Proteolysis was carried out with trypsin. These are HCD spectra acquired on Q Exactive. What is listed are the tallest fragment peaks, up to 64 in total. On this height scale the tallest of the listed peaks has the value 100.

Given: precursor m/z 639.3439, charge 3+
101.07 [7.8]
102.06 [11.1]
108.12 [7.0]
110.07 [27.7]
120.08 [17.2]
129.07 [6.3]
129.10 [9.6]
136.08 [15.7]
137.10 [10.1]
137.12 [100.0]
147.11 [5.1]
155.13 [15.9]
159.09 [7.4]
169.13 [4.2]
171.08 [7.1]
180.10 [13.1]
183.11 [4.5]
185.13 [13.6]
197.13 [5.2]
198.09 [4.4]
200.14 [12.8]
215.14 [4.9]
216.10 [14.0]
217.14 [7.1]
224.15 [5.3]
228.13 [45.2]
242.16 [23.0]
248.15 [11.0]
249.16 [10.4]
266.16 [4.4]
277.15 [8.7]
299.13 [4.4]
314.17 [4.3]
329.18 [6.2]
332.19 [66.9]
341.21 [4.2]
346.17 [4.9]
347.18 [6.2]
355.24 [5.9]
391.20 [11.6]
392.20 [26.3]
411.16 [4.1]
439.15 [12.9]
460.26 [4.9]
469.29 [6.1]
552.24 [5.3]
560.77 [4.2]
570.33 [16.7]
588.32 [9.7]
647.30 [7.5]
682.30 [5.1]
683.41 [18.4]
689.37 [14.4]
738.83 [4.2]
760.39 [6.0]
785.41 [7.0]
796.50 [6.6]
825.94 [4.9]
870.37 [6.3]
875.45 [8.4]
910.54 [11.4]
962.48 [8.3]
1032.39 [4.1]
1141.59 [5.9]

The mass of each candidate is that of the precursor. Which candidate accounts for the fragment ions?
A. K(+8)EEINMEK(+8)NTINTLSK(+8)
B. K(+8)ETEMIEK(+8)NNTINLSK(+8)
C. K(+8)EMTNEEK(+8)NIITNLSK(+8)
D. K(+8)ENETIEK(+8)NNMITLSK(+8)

Candidate C.

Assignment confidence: very high
Peak assignments: immonium E at 102.06, y(1)-H2O at 137.12, y(1) at 155.13, y(2)-H2O at 224.15, y(2) at 242.16, b(2)-H2O at 248.15, b(2) at 266.16, y(5)-NH3 2+ at 277.15, y(3) at 355.24, y(4) at 469.29, b(9) 2+ at 560.77, y(5) at 570.33, y(6) at 683.41, y(7) at 796.50, y(14) 2+ at 825.94, b(7) at 870.37, y(8) at 910.54